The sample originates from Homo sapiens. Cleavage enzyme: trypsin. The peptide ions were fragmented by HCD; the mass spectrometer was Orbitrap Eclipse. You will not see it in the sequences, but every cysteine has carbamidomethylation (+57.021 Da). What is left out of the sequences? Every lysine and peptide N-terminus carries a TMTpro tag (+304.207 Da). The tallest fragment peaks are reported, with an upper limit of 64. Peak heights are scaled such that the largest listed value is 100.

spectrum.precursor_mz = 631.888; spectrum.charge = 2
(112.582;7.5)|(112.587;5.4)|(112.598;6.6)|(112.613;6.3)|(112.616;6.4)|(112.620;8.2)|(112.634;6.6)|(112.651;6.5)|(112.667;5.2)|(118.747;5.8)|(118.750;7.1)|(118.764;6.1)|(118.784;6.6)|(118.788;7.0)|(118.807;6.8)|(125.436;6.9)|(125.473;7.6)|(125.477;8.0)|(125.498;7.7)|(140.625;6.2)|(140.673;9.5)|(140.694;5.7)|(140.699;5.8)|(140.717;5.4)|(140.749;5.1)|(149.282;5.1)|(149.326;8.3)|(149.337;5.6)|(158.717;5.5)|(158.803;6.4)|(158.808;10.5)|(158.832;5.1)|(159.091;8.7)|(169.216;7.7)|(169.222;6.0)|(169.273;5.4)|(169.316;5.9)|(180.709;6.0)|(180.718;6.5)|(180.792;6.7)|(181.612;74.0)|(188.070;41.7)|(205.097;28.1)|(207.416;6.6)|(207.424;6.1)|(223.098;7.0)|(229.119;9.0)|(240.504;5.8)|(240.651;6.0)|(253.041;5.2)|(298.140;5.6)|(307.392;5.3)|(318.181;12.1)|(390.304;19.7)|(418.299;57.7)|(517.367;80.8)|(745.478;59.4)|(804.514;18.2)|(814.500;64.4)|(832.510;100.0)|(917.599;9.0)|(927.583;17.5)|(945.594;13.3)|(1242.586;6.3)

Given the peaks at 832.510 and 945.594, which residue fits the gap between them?
Delta = 113.084; match: leucine or isoleucine (L/I) (residue mass 113.084).

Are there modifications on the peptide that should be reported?
The answer is no.

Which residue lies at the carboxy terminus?
W, tryptophan.

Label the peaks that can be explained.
[(205.097, "y(1) +W"), (318.181, "y(2) +I"), (418.299, "b(1) +L"), (517.367, "b(2) +V"), (745.478, "b(4) +LD"), (832.510, "b(5) +S"), (945.594, "b(6) +I"), (814.500, "b(5)-H2O"), (927.583, "b(6)-H2O"), (390.304, "a(1)"), (804.514, "a(5)"), (917.599, "a(6)"), (229.119, "internal-LD"), (159.091, "immonium W")]

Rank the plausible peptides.
LVLDSIIW
Conf.: 0.99

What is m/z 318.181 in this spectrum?
You are looking at y(2) at m/z 318.181, which corresponds to the last 2 residues (IW), charge 1+.

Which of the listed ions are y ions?
y1 and y2.

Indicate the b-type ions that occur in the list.
b1, b2, b4, b5 and b6.